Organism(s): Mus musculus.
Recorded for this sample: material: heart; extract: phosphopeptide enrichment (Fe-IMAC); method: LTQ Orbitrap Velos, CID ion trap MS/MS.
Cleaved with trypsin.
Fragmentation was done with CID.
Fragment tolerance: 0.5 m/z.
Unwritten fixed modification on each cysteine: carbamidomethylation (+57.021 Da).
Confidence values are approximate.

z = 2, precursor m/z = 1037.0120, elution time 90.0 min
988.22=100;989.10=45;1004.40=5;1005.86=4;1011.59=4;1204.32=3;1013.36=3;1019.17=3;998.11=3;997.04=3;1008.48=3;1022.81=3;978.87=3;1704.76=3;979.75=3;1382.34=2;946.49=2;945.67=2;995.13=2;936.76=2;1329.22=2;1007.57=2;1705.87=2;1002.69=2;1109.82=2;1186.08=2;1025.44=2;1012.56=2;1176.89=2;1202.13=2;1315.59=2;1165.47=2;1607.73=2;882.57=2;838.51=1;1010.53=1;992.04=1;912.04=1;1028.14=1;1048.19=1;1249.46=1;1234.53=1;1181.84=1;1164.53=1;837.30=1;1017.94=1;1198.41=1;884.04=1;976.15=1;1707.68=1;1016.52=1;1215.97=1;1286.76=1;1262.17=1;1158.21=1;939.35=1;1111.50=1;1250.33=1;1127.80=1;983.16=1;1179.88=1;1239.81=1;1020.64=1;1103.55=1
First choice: LVRPLYS(ph)VEVMETETAR, probability 0.45 or LVRPLY(ph)SVEVMETETAR, probability 0.45
The peaks do not settle the modification site.
Source protein: Titin (Ttn, A2ASS6)
Position in protein: 13898-13914
Species: Mus musculus
Peaks accounted for, taking the likeliest candidate: 988.22 precursor-H3PO4^2+; 1008.48 b8; 1704.76 y14; 1705.87 y14 iso1